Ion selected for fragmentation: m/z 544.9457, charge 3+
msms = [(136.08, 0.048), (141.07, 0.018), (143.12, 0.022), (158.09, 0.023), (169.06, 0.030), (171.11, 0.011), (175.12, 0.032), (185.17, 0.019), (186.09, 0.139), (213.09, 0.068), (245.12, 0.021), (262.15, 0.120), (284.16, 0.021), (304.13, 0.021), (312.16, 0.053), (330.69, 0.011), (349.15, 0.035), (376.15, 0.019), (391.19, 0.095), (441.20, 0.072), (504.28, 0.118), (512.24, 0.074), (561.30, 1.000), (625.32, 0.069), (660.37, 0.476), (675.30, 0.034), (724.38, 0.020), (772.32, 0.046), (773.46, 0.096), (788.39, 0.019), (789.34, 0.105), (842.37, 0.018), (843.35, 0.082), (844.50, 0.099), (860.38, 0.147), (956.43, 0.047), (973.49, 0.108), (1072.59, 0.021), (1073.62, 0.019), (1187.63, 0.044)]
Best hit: ANYPDVEALVGLESR
How sure: firm, 99%
Also possible: -
Modified residues: none | Chemical formula: C71H113N19O25 | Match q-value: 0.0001 | Source protein: Adenine phosphoribosyltransferase (LOC113495849, A0A7E5VQS3) | Organism: Trichoplusia ni | Observed mass: 1631.815 Da | Order not fixed by the main ion series: A1-N2, D5-E7
Annotation: immonium Y 136.08; int GL-CO 143.12; a2 158.09; b2-NH3 169.06; int GL 171.11; y1 175.12; b2 186.09; int PD 213.09; y2-NH3 245.12; y2 262.15; int PDV 312.16; y6^2+ 330.69; b3 349.15; int YPD 376.15; y3 391.19; int PDVE 441.20; y4 504.28; int PDVEA 512.24; y5 561.30; int PDVEAL 625.32; y6 660.37; b7-NH3 772.32; y7 773.46; b7 789.34; b8-H2O 842.37; b8-NH3 843.35; y8 844.50; b8 860.38; b9-NH3 956.43; y11 1187.63

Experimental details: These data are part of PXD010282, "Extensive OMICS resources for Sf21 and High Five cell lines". The study covers Spodoptera frugiperda and Trichoplusia ni. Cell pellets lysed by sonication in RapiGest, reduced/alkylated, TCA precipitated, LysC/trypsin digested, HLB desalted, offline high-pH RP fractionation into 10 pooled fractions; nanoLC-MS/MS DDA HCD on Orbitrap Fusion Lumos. Protease: trypsin. Note that fragments of known charge are reported as if singly charged.